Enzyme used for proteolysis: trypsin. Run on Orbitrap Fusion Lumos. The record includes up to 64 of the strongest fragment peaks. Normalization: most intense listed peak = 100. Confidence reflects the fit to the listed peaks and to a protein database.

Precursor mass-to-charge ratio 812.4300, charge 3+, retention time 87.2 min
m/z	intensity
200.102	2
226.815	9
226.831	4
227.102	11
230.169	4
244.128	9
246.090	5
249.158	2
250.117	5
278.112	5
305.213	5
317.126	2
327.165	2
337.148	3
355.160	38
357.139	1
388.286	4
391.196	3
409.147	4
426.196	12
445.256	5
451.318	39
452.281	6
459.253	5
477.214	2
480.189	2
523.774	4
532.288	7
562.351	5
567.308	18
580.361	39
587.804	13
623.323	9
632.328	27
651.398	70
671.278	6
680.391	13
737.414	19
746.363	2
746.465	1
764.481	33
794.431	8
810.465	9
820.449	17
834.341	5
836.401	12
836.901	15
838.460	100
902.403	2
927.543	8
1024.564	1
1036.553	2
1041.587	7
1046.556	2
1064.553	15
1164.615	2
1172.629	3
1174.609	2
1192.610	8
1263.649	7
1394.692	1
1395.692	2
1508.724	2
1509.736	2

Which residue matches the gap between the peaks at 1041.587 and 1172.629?
gap=131.042; residue=methionine (M); residue mass=131.040

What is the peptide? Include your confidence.
(tmtpro)-FDLGTPEQAMNYLAEK(tmtpro)
Confidence in the match: 0.99
Runners-up: none

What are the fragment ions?
838.460 b(5) | 651.398 y(3) | 580.361 y(2) | 451.318 y(1) | 355.160 PEQ internal | 764.481 y(4) | 737.414 b(4) | 567.308 b(2) | 820.449 b(5)-H2O | 1064.553 b(7) | 680.391 b(3) | 426.196 PEQA internal | 227.102 PE internal | 810.465 a(5) | 927.543 y(5) | 1192.610 b(8) | 1041.587 y(6) | 1263.649 b(9) | 671.278 PEQAMN internal | 452.281 b(1) | 250.117 NY-CO internal | 246.090 MN internal | 278.112 NY internal | 305.213 intact tag | 562.351 y(2)-H2O | 391.196 NYL internal | 1172.629 y(7) | 337.148 PEQ-H2O internal | 317.126 AMN internal | 1036.553 a(7) | 480.189 AMNY internal | 200.102 QA internal | 1164.615 a(8) | 1395.692 b(10) isotope | 1509.736 b(11) isotope | 1174.609 b(8)-H2O | 1508.724 b(11) | 1394.692 b(10) | 746.465 y(4)-H2O | 1024.564 y(6)-NH3